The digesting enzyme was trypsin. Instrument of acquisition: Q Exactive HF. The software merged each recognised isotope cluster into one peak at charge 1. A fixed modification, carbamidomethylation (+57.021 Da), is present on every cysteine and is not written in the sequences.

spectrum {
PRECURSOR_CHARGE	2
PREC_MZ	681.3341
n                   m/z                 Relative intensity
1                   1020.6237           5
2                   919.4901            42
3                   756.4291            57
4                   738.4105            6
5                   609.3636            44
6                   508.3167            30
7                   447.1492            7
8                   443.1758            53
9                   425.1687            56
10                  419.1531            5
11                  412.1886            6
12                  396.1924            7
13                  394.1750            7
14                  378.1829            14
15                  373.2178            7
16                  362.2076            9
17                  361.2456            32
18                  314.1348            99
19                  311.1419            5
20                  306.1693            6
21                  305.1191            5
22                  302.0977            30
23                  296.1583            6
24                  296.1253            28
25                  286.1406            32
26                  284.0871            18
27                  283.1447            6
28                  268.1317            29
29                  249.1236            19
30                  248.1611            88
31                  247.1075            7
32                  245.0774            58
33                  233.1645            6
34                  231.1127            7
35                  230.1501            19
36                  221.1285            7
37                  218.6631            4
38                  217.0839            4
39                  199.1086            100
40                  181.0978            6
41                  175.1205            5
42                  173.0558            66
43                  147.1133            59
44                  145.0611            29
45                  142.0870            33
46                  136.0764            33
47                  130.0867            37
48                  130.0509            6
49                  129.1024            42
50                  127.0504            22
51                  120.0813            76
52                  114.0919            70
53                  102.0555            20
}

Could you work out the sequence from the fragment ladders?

The neutral mass is 1360.654 Da for the 2+ precursor at m/z 681.3341.

y ions in order from the C-terminus, measured from water plus a proton (19.018):
y1 147.1133: +128.0955 = K
y2 248.1611: +101.0478 = T
y3 361.2456: +113.0845 = L/I
y4 508.3167: +147.0711 = F
y5 609.3636: +101.0469 = T
y6 756.4291: +147.0655 = F
y7 919.4901: +163.0610 = Y
Going from the last y ion to the whole peptide (MH+): 442.17 = unidentified residues

The b series is read from the N-terminus and starts from a proton (1.007):
b1 142.0870: +141.0797 = L/I with the terminal +27.99
b2 199.1086: +57.0216 = G
b3 314.1348: +115.0262 = D
b4 443.1758: +129.0410 = E

Assigned peptide [Formyl]-IGDEYFTFLTK, theoretical mass 1360.655 Da. Caveat: nothing in these steps tells L from I.

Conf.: highly likely
Interpreted peaks: 102.0555: E immonium, 114.0919: a1, 120.0813: F immonium, 129.1024: y1-H2O, 130.0867: y1-NH3, 136.0764: Y immonium, 142.0870: b1, 145.0611: int(GD-CO), 147.1133: y1, 173.0558: int(GD), 181.0978: b2-H2O, 199.1086: b2, 217.0839: int(DE-CO), 221.1285: int(FT-CO), 230.1501: y2-H2O, 231.1127: int(FT-H2O), 245.0774: int(DE), 248.1611: y2, 249.1236: int(FT), 283.1447: int(YF-CO), 284.0871: int(GDE-H2O), 286.1406: a3, 296.1253: b3-H2O, 302.0977: int(GDE), 311.1419: int(YF), 314.1348: b3, 361.2456: y3, 362.2076: int(TFL), 378.1829: int(FTF-H2O), 394.1750: int(YFT-H2O), 396.1924: int(FTF), 412.1886: int(YFT), 425.1687: b4-H2O, 443.1758: b4, 508.3167: y4, 609.3636: y5, 738.4105: y6-H2O, 756.4291: y6, 919.4901: y7